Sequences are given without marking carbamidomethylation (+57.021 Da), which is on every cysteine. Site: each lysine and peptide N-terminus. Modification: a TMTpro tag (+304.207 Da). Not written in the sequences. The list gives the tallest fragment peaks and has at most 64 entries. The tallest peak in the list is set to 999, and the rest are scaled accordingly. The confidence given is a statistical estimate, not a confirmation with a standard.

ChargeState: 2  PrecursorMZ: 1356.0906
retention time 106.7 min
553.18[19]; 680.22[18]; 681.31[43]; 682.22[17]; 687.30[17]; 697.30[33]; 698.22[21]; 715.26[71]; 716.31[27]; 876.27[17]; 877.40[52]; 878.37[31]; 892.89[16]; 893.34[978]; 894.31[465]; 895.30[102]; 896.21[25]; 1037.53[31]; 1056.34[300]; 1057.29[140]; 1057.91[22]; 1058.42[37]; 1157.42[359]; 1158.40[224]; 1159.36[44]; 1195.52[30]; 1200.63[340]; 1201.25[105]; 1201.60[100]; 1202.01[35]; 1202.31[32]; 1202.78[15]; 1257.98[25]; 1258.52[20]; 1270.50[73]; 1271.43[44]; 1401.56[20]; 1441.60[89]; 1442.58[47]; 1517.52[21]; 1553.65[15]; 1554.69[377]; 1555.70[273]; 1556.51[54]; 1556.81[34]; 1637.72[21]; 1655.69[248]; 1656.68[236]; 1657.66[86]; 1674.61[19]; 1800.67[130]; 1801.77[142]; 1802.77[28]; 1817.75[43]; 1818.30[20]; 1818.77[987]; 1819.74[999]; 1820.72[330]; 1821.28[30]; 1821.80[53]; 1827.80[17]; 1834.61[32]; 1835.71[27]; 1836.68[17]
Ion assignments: 553.18 y4+ | 682.22 y5+ +E | 893.34 y7+ +PN | 1056.34 y8+ +Y | 1157.42 y9+ +T | 1270.50 y10+ +I | 1401.56 y11+ +M | 1834.61 y15+ | 681.31 b3+ +DFN | 877.40 b5+ +PV | 1037.53 b6+ +C | 1195.52 b8+ +GT | 1441.60 b10+ +DM | 1554.69 b11+ +I | 1655.69 b12+ +T | 1818.77 b13+ +Y | 876.27 y7-NH3+ | 1817.75 y15-NH3+ | 1637.72 b12-H2O+ | 1800.67 b13-H2O+ | 878.37 b5+ M+1 | 894.31 y7+ M+1 | 1057.29 y8+ M+1 | 1158.40 y9+ M+1 | 1271.43 y10+ M+1 | 1442.58 b10+ M+1 | 1555.70 b11+ M+1 | 1656.68 b12+ M+1 | 1819.74 b13+ M+1 | 1835.71 y15+ M+1
Candidates: {"DFNPVCGTDMITYPNECTLC": "99%"}
Modified residues: only the fixed ones
Formula: C108[13C]7H176N26[15N]2O39S4
Calculated mass: 2710.1708 Da
Matched intensity: 76%
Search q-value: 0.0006

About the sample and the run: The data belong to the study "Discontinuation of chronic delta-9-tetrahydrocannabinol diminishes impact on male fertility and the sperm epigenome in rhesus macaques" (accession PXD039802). Taxon: Macaca mulatta. Sample details: run type: fraction series; material: seminal fluid; mixed conditions: pre-THC, moderate THC, heavy THC and post-discontinuation samples plus pooled reference. The sample was digested using trypsin. Data were collected on Orbitrap Fusion. Expect fragment mass errors of up to 0.5 m/z.